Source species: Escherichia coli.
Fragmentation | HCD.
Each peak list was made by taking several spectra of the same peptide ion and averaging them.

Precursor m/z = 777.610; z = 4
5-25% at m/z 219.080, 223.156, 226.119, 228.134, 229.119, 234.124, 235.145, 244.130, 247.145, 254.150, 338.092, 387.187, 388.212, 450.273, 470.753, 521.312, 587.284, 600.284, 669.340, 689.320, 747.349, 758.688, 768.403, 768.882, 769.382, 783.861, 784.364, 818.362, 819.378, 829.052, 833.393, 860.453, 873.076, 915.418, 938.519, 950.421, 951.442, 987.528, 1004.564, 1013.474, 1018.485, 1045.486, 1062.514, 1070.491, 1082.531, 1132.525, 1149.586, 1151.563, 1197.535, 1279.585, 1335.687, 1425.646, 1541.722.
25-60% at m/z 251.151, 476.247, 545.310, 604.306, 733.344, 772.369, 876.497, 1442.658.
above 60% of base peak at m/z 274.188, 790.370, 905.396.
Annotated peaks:
y2 +VR	274.19
y4 +SD	476.25
y5 +Q	604.31
y6 +E	733.34
y7 +G	790.37
y8 +D	905.40
y9 +L	1018.49
y10 +N	1132.53
y11 +F	1279.59
y12 +Y	1442.66
y13 +V	1541.72
b4	387.19
b7 +KPC(cam)	772.37
b10 +PVN	1082.53
b14^2	783.86
b15^2 +V	833.39
b18^2 +YFN	1045.49
y5-17	587.28
y12-17	1425.65
b3-18	254.15
internal-NL	228.13
internal-LD	229.12
internal-DK	244.13
b14^2 iso1	784.36
Match: ATVDKPC(cam)PVNMTN(deam)HVYFNLDGEQSDVR
Assignment confidence: good
Competing matches: ATVDKPC(cam)PVN(deam)MTNHVYFNLDGEQSDVR, speculative
Modifications: carbamidomethylation on C7 and deamidation on N13 | Calculated mass: 3106.4124 Da | Intensity explained: 51% | Bond coverage: 14 of 26 | Source protein: Aldose 1-epimerase (galM, P0A9C3) | Protein positions: 162-188 | Taxon: Escherichia coli | Residues the ladder does not order: A1-D4, K5-C7, P8-N10, M11-H14, S24-D25, V26-R27